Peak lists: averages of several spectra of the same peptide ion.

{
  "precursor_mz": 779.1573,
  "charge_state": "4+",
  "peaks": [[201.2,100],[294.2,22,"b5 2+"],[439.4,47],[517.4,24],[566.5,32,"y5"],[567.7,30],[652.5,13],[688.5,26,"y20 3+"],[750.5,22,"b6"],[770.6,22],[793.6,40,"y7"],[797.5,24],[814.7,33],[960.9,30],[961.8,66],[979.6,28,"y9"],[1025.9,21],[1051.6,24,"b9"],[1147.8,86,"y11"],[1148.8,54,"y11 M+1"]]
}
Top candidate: DM[+15.9949]KPVYEATTVDIESLASPASVNLKPPPK
Match confidence: 90%
PTMs: oxidation on M2; Molecular formula: C138H225N33O46S; Monoisotopic mass: 3112.6002 Da; Intensity explained: 45%; Bond coverage: 7 of 28

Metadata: Species sampled: Zea mays. The experiment used HCD for fragmentation. Fragment masses are of low resolution, good to about 0.5 m/z.